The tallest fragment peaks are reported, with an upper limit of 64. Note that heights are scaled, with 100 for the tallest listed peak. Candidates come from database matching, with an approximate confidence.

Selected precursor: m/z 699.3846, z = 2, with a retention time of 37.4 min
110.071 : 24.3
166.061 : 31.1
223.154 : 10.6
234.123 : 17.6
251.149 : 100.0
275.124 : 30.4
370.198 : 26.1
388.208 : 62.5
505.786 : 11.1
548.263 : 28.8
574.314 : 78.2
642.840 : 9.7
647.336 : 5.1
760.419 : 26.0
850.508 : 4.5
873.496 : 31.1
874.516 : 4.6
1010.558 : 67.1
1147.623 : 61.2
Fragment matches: 548.26 y5; 647.34 y6; 760.42 y7; 873.50 y8; 1010.56 y9; 505.79 y9++; 1147.62 y10; 574.31 y10++; 642.84 y11++; 251.15 b2; 388.21 b3; 850.51 b7; 370.20 b3-H2O; 223.15 a2; 275.12 internal HH; 110.07 H immonium
Possible identities:
  IHHHLLVGENTK (99%)
PTMs: none
Calculated monoisotopic mass: 1396.7575 Da
Mass error: -2.1 ppm
Share of listed intensity explained: 92%
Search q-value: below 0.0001
Source protein: Bifunctional chorismate mutase/prephenate dehydratase (pheA, Q88M06)
Position in protein: 178-189

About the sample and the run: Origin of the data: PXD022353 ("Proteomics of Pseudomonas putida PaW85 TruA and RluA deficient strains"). Derived from Pseudomonas putida KT2440. Sample conditions: strain: PaW85 (KT2440 isogenic); material: whole cells; genotype: truA deletion; medium: M9 glucose + casamino acids; time: mid-log phase. Digest: trypsin. Acquisition was done on LTQ Orbitrap XL.